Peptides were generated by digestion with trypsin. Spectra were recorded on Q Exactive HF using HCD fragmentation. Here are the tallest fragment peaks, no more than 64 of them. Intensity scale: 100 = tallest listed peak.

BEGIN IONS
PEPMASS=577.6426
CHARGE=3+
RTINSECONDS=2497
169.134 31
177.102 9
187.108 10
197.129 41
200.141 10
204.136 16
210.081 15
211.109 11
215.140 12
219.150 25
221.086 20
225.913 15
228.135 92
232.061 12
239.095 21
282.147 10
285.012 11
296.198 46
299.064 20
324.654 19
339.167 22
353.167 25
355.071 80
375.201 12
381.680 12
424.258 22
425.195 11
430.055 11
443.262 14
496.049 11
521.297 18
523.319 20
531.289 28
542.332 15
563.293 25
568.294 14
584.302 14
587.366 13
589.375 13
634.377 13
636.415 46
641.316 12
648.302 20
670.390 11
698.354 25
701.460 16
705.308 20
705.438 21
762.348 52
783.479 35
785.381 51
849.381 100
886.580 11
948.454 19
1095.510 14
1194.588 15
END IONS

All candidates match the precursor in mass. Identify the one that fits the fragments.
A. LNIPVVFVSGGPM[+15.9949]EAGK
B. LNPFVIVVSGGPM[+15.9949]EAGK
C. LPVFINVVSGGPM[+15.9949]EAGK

A; LNIPVVFVSGGPM[+15.9949]EAGK.

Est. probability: 0.99
Assigned peaks: 849.381 y9; 228.135 b2; 762.348 y8; 785.381 y9-64; 636.415 b6; 296.198 int PVV; 783.479 b7; 698.354 y8-64; 353.167 y7^2; 424.258 int NIPV; 648.302 y6; 324.654 y6^2; 948.454 y10; 204.136 y2; 542.332 int PVVFV; 1194.588 y12; 584.302 y6-64; 1095.510 y11; 381.680 y8^2; 211.109 b2-17; 425.195 y9^2; 200.141 a2; 187.108 y2-17